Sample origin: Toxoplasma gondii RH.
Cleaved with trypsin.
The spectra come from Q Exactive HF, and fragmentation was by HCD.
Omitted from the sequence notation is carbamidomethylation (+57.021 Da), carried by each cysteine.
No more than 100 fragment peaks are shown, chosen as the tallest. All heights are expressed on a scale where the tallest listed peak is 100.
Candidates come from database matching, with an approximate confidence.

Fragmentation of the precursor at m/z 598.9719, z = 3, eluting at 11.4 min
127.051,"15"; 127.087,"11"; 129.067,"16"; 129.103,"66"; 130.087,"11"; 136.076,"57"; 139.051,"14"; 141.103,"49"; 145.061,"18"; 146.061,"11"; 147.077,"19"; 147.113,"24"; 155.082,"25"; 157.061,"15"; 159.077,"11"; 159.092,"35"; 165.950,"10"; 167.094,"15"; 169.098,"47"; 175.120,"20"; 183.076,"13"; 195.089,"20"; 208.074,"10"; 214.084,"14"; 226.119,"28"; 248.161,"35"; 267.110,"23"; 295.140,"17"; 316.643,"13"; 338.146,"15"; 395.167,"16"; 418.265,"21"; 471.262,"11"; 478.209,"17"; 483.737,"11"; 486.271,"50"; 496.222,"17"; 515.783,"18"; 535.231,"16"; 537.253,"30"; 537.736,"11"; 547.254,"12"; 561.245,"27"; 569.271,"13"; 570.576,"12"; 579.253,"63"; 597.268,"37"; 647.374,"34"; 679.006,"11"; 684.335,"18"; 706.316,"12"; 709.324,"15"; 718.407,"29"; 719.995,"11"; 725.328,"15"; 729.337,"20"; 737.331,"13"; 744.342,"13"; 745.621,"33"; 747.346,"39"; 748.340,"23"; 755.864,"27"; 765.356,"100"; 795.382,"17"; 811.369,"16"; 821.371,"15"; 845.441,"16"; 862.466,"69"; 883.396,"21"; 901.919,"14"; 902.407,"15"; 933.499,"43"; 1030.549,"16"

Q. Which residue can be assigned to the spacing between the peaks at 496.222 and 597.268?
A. The match is threonine (T): gap 101.046, residue mass 101.048.

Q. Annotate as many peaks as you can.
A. 147.113 y1; 248.161 y2; 418.265 y4; 647.374 y6; 718.407 y7; 862.466 y9; 933.499 y10; 1030.549 y11; 515.783 y11^2; 395.167 b4; 496.222 b5; 597.268 b6; 765.356 b8; 129.103 y1-H2O; 130.087 y1-NH3; 845.441 y9-NH3; 183.076 b2-H2O; 478.209 b5-H2O; 579.253 b6-H2O; 747.346 b8-H2O; 569.271 a6; 226.119 internal-PAG

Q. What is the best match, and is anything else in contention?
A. EAGHTTPAPAGSATQAVTK [99%]

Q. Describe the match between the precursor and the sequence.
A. The m/z should be 598.9709 in theory, so the error is +1.7 ppm.

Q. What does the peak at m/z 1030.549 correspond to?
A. That peak, m/z 1030.549, is y11: the last 11 residues (PAGSATQAVTK), charge 1+.

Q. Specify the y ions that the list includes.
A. y1, y2, y4, y6, y7, y9, y10 and y11.

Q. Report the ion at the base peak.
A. The signal at m/z 765.356 is annotated b8: the first 8 residues (EAGHTTPA), charge 1+.